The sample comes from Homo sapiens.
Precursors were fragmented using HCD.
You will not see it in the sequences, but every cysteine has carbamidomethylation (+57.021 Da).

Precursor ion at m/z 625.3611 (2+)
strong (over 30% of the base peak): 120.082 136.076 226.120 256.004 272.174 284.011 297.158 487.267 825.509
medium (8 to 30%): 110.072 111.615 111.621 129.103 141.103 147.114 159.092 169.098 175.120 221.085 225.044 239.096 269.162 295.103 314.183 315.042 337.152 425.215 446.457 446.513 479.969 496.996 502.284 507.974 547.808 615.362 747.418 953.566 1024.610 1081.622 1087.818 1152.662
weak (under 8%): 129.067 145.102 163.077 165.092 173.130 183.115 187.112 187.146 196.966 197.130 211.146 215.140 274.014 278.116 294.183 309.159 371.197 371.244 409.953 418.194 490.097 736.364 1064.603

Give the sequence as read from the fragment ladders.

Neutral precursor mass: 1248.708 Da, from m/z 625.3611 at charge 2+.

Take water plus a proton (19.018) as the start and read the y series from the C-terminus:
y1 175.120: +156.102 = R
y2 272.174: +97.054 = P
y3 371.244: +99.070 = V
y4 502.284: +131.040 = M
y5 615.362: +113.078 = L/I
y7 825.509: +210.147 = a gap (could be L/I + P, in either order)
y8 953.566: +128.057 = Q
y9 1024.610: +71.044 = A
y10 1081.622: +57.012 = G
y11 1152.662: +71.040 = A
Final y -> MH+: 97.05 = P

b ions in order from the N-terminus, measured from a proton (1.007):
b2 169.098: +168.091 = a gap (could be A + P, in either order)
b3 226.120: +57.022 = G
b4 297.158: +71.038 = A
b5 425.215: +128.057 = Q

Sequence with mass gaps: PAGAQ{210.147}LMVPR. Read L as L or I.

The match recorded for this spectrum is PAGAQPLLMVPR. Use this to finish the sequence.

210.147: PL, 210.137 by calculation
Peptide mass: 1248.701 Da (calculated).

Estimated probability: 99%
Peaks accounted for: a2+ at 141.103, b2+ at 169.098, y1+ at 175.120, b3+ at 226.120, a4+ at 269.162, y2+ at 272.174, b4+ at 297.158, y3+ at 371.244, b5+ at 425.215, y4+ at 502.284, y5+ at 615.362, y7+ at 825.509, y8+ at 953.566, y9+ at 1024.610, y10-NH3+ at 1064.603, y10+ at 1081.622, y11+ at 1152.662